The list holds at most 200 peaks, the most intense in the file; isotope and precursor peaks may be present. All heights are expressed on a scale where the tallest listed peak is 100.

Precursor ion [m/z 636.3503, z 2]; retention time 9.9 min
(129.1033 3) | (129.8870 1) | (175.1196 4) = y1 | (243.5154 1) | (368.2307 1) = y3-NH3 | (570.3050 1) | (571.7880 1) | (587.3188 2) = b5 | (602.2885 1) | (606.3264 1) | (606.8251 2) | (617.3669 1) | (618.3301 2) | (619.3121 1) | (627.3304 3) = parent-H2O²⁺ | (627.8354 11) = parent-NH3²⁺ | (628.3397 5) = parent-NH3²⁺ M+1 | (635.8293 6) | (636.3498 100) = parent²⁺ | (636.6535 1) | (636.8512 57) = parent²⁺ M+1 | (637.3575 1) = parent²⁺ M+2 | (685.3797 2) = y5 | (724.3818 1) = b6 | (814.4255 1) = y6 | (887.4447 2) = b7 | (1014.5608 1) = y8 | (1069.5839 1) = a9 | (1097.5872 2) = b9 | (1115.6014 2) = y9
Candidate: RTSIEHYPIR [99%]
Mods: none
Chemical formula: C56H90N18O16
Monoisotopic mass: 1270.6782 Da
Mass error: +6.2 ppm
Share of listed intensity explained: 90%
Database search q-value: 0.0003
Measured neutral mass: 1270.686 Da

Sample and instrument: Recorded for this sample: material: cells; genotype: wild type; treatment: electron donor: ethanol; dose: 20 mM; medium: sulfate basal medium with cobalt and vitamin B12; time: mid-exponential phase. Proteolysis: trypsin. Acquisition: HCD on Orbitrap Exploris 480.